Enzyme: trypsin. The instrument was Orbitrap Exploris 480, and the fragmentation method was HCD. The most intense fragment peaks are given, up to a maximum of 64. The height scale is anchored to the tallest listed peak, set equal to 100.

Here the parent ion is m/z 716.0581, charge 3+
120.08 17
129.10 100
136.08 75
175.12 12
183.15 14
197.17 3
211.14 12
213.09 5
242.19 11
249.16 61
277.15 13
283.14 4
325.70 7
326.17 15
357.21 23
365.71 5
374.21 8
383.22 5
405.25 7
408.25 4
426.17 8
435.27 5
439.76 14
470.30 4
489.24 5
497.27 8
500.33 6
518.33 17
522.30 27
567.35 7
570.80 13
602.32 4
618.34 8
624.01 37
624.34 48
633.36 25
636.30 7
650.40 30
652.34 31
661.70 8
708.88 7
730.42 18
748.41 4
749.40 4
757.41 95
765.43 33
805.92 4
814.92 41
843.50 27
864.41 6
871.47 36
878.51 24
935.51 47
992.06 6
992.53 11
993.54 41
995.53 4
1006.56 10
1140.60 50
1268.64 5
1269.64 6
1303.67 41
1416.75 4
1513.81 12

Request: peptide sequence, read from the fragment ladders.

Precursor: m/z 716.0581; charge: 3+; neutral mass: 2145.152 Da.

With water plus a proton (19.018) as the starting point, the y ladder from the C-terminus reads:
y1 175.12: +156.10 = R
y3 435.27: +260.15 = possibly F + L/I (order not shown)
y4 522.30: +87.03 = S
y5 650.40: +128.10 = K
y6 765.43: +115.03 = D
y7 878.51: +113.08 = L/I
y8 993.54: +115.03 = D
y9 1140.60: +147.06 = F
y10 1303.67: +163.07 = Y
y11 1416.75: +113.08 = L/I
y12 1513.81: +97.06 = P
Whole peptide (MH+) minus the last y ion: 632.35 = residues left unassigned

b ladder, starting at 1.007 for a proton, read from the N-terminus:
b2 277.15: +276.14 = possibly L/I + Y (order not shown)
b3 405.25: +128.10 = K
b4 518.33: +113.08 = L/I
b5 633.36: +115.03 = D
b6 730.42: +97.06 = P
b7 843.50: +113.08 = L/I
b8 1006.56: +163.06 = Y

What the steps support is [276.14 Da]KLDPLYFDLDKS[260.15 Da]R; they leave the rest open. L = Leu or Ile.

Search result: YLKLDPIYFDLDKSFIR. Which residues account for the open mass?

YL weighs 276.147, for the gap of 276.14.
FI weighs 260.152, for the gap of 260.15.
Its calculated mass is 2145.151 Da, and the precursor gives 2145.152.

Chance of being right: 99%
Fragment matches: 120.08 immonium F, 136.08 immonium Y, 175.12 y1, 183.15 int(PI-CO), 211.14 int(PI), 213.09 int(DP), 242.19 int(LK), 249.16 a2, 277.15 b2, 325.70 y5^2, 326.17 int(LDP), 357.21 int(KLD), 365.71 b6^2, 374.21 y6-H2O^2, 383.22 y6^2, 405.25 b3, 426.17 int(YFD), 435.27 y3, 439.76 y7^2, 470.30 int(LKLD), 489.24 int(DPIY), 497.27 y8^2, 500.33 b4-H2O, 518.33 b4, 522.30 y4, 570.80 y9^2, 624.01 y15^3, 624.34 y15^3 isotope, 633.36 b5, 636.30 int(PIYFD), 650.40 y5, 652.34 y10^2, 661.70 y16^3, 708.88 y11^2, 730.42 b6, 748.41 y6-NH3, 757.41 y12^2, 765.43 y6, 805.92 y13-H2O^2, 814.92 y13^2, 843.50 b7, 871.47 y14^2, 878.51 y7, 935.51 y15^2, 993.54 y8, 1006.56 b8, 1140.60 y9, 1303.67 y10, 1416.75 y11, 1513.81 y12